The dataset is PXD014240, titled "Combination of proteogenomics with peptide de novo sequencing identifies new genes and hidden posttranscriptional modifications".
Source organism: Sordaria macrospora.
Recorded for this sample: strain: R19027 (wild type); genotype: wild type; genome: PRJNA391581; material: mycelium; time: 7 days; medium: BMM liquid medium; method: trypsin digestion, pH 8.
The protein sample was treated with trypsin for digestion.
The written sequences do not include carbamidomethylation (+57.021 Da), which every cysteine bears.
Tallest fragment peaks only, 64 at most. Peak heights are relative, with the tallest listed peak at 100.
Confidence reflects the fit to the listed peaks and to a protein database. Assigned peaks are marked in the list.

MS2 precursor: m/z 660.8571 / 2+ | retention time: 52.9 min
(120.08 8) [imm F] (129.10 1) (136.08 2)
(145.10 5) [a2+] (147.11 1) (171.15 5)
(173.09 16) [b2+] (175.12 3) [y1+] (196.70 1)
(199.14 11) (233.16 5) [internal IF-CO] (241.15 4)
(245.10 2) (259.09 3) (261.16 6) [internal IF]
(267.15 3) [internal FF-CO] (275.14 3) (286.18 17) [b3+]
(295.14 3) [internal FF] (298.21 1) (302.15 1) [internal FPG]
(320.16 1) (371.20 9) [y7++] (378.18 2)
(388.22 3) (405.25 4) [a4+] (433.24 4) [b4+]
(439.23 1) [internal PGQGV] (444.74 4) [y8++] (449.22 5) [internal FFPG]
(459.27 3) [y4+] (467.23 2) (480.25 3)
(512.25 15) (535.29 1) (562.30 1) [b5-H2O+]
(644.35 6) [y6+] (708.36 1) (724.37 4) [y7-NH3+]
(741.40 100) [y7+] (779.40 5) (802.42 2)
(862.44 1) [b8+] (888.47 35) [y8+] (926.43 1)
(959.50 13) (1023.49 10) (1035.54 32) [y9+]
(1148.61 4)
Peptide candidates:
  TAIFFPGQGVQR (almost certain, 99%)
Mods: none
Calculated monoisotopic mass: 1319.6986 Da
Cleavages seen: 7 of 11
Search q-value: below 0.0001
From protein: [acyl-carrier-protein] S-malonyltransferase (SMACR_06184, A0A8S8ZVA3)